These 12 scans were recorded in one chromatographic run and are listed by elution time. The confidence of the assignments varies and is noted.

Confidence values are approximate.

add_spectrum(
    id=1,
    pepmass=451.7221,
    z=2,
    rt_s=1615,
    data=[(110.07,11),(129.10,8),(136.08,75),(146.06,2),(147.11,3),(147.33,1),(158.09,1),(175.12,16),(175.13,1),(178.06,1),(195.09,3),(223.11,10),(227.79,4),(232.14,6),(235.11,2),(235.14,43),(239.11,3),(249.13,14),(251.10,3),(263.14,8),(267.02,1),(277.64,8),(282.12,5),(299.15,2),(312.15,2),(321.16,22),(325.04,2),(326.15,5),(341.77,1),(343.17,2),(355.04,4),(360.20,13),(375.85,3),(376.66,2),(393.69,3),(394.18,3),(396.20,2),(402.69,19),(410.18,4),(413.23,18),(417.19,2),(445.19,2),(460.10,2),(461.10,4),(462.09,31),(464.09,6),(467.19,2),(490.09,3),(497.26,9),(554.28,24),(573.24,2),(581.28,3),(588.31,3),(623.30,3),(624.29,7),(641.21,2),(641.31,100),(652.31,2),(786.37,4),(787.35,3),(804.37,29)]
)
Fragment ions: -
Peptide: not identified

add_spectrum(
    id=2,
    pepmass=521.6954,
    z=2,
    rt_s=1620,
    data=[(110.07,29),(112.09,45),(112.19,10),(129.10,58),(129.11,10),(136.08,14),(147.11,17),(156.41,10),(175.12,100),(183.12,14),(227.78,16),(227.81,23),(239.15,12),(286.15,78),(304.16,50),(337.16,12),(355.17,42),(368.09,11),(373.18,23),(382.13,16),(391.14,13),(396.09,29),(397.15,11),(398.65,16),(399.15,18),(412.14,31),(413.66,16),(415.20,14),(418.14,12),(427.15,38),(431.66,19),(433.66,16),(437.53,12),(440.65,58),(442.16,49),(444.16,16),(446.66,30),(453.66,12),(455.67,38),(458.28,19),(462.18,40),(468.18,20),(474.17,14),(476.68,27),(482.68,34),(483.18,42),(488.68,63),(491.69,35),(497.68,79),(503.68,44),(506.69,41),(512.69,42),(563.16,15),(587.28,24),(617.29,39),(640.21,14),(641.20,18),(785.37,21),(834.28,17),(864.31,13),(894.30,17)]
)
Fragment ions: -
Peptide: no reliable match

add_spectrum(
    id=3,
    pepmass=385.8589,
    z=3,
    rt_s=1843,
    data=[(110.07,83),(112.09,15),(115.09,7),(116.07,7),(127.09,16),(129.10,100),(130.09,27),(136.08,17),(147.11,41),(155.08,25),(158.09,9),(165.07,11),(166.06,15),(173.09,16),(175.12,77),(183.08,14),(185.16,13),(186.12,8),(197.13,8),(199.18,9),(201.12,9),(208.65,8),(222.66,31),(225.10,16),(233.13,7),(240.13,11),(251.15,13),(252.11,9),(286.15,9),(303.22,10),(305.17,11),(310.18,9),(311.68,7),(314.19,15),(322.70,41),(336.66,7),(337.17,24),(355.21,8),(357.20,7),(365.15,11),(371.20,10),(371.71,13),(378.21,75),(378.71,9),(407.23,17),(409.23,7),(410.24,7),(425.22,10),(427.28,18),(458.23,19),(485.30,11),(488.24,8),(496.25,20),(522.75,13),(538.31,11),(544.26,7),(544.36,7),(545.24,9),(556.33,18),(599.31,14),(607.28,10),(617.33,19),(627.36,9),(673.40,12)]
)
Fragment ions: -
Peptide: none found

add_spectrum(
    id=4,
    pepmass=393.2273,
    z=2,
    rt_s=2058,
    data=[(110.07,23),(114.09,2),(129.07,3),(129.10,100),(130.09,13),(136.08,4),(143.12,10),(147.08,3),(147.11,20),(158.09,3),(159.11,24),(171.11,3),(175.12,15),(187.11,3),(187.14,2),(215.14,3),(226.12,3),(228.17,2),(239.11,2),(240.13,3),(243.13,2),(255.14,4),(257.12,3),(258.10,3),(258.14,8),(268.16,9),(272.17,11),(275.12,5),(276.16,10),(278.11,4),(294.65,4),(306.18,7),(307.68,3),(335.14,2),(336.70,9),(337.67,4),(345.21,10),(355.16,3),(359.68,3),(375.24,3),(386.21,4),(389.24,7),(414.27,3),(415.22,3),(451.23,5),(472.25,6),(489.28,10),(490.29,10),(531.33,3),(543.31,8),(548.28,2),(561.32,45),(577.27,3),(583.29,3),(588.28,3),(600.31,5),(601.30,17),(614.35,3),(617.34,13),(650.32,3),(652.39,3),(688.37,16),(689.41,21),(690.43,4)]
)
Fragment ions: -
Peptide: unidentified

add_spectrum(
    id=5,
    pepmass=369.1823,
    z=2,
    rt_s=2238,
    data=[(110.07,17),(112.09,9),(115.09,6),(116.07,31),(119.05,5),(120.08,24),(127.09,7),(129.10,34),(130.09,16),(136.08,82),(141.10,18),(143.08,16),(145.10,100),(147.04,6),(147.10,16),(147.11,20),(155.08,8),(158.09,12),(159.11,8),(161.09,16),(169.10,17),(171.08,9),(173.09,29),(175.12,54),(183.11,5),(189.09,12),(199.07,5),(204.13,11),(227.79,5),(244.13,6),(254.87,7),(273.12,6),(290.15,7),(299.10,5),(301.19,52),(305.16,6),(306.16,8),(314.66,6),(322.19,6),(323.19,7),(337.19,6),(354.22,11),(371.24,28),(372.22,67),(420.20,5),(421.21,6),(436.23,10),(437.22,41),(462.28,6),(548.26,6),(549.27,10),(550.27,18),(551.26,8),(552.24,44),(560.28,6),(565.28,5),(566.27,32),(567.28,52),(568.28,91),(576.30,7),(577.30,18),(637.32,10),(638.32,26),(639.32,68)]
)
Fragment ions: -
Peptide: unknown

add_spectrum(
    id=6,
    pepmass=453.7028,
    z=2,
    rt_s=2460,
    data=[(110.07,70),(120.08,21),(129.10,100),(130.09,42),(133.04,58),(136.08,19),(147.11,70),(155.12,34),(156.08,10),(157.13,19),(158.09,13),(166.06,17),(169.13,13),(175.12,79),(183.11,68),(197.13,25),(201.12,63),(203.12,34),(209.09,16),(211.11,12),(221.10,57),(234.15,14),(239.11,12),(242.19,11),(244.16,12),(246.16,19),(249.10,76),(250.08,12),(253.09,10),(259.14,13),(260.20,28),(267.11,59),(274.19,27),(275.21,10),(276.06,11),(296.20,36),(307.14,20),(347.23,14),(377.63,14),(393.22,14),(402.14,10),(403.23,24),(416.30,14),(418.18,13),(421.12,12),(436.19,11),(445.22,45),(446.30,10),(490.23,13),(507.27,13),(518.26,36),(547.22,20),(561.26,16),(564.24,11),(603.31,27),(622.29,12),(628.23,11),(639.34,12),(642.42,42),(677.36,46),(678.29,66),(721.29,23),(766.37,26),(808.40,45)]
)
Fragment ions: -
Peptide: unassigned

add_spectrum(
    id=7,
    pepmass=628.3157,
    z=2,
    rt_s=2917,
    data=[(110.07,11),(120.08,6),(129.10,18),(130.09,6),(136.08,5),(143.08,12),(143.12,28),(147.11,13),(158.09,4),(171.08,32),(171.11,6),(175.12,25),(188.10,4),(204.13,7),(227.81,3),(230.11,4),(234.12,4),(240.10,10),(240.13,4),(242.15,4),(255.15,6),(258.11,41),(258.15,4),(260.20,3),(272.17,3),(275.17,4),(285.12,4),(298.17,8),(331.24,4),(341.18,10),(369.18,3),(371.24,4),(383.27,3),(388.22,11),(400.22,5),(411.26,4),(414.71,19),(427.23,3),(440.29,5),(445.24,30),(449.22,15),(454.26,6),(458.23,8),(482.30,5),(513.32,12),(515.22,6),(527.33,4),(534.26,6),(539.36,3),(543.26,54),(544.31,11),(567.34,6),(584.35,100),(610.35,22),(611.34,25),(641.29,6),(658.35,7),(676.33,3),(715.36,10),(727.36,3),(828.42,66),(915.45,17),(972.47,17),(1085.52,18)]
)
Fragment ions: -
Peptide: not identified

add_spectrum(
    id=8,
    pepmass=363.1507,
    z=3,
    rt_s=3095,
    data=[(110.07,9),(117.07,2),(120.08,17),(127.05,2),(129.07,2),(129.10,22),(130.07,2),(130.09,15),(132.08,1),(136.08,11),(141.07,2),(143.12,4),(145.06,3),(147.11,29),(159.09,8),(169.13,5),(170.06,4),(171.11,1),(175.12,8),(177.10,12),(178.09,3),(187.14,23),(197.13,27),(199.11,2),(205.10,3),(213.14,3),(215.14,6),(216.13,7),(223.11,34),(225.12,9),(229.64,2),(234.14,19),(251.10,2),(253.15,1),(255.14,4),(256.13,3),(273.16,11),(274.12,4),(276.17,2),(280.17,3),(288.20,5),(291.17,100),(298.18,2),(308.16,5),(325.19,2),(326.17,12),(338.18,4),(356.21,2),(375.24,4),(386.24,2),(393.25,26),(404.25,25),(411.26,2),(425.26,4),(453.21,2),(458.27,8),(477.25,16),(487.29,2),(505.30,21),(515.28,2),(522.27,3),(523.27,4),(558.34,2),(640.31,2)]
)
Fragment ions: -
Peptide: unknown

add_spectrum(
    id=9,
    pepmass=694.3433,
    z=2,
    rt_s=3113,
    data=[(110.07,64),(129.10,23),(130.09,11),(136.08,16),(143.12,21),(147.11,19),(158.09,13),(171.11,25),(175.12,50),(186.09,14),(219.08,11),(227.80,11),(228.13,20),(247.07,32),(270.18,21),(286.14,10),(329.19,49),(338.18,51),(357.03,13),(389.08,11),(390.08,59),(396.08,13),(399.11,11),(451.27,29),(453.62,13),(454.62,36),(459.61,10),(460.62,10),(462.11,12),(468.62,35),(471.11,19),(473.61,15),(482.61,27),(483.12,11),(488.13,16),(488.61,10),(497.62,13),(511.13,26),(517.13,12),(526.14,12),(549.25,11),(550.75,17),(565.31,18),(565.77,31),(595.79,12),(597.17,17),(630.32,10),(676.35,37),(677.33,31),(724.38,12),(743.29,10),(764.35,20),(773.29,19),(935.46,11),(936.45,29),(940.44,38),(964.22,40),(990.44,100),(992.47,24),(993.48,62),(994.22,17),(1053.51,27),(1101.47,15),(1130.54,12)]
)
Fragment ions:
147.11	y1 +K
549.25	y5
764.35	y7 +SQ
990.44	y9 +PE
171.11	b2 +GL
270.18	b3 +V
129.10	y1-H2O
130.09	y1-NH3
1101.47	y10-NH3
550.75	y10-H2O^2
143.12	a2
Peptide: GLVQPESQSEDAK
P(correct): 70%

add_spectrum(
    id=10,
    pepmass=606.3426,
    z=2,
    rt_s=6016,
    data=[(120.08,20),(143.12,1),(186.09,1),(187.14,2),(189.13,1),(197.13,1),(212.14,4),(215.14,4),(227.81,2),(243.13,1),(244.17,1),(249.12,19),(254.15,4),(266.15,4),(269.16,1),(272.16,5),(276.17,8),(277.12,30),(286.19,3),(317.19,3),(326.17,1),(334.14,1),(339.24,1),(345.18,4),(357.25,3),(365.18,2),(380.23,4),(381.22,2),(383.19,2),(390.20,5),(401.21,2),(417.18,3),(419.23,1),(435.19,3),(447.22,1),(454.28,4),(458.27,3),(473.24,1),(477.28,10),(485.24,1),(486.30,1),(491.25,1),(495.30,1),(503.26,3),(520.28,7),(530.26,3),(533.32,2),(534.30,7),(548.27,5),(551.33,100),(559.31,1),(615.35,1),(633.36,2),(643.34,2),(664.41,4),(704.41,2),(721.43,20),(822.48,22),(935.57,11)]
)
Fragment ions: -
Peptide: none found

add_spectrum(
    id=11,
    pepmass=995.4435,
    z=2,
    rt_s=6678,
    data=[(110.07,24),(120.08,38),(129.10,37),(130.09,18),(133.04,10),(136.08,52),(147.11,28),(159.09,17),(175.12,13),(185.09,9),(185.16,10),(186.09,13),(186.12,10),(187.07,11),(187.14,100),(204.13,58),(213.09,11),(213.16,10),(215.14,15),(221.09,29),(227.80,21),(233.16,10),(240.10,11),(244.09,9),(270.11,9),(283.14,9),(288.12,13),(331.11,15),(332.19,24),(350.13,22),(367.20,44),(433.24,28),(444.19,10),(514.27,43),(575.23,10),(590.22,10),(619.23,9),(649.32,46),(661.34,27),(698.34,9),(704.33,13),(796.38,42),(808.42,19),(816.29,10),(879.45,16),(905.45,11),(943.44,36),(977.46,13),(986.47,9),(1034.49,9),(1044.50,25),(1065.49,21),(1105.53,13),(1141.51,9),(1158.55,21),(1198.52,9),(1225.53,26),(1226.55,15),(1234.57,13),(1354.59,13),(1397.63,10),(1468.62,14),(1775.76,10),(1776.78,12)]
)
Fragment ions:
175.12	y1 +R
905.45	y8
1034.49	y9 +E
1105.53	y10 +A
1234.57	y11 +E
1397.63	y12 +Y
575.23	b5-H2O
120.08	imm F
133.04	imm C(cam)
136.08	imm Y
Peptide: EMGQFYEAESC(cam)LIEAGR
P(correct): 70%

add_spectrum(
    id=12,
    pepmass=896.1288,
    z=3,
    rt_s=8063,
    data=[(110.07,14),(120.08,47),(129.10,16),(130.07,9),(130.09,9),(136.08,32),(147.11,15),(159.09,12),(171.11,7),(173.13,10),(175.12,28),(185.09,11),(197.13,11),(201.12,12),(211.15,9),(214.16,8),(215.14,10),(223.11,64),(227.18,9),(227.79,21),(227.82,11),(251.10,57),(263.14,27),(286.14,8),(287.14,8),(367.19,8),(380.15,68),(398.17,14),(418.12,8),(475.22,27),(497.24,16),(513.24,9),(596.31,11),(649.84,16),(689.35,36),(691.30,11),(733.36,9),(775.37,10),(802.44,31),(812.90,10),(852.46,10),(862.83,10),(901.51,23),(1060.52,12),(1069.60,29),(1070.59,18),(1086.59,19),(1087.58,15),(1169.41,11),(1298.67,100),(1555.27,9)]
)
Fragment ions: -
Peptide: unidentified

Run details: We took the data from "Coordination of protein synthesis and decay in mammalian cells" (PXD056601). In terms of species, the sample is from Mus musculus. Enzyme used for proteolysis: trypsin. The peptide ions were fragmented by HCD; the mass spectrometer was Orbitrap Exploris 480.